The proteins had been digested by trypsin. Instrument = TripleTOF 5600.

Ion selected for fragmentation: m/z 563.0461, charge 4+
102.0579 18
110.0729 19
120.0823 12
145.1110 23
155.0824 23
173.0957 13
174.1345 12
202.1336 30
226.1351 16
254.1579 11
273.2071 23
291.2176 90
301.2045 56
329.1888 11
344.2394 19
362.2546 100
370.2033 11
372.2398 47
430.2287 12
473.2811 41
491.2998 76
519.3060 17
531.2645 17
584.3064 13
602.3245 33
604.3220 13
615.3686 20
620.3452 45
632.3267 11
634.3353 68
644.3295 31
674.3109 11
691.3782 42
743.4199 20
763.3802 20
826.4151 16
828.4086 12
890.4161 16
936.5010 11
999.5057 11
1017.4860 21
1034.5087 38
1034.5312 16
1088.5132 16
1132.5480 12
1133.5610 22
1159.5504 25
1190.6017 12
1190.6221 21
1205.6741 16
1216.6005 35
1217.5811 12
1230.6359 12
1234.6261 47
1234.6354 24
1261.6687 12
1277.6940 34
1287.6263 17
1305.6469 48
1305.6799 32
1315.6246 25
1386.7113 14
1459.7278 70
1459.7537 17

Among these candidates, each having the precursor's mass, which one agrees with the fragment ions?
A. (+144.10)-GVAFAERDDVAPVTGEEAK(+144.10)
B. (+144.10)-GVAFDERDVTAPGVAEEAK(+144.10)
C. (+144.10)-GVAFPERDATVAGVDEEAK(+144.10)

Select B ((+144.10)-GVAFDERDVTAPGVAEEAK(+144.10)). Matched ions (b and y): 8 for A, 16 for B and 8 for C.

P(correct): 99%
Peak identities: y1 291.22; y2 362.25; y3 491.30; y4 620.35; y5 691.38; b1 202.13; b2 301.20; b3 372.24; b4 519.31; b5 634.34; b6 763.38; b8 1034.51; b9 1133.56; b10 1234.63; b11 1305.65; b13 1459.73; y3-H2O 473.28; y4-H2O 602.32; b8-NH3 1017.49; b10-H2O 1216.60; b10-NH3 1217.58; b11-H2O(2+) 644.33; a1 174.13; a2 273.21; a3 344.24; internal PG 155.08; imm(F) 120.08; whole tag 145.11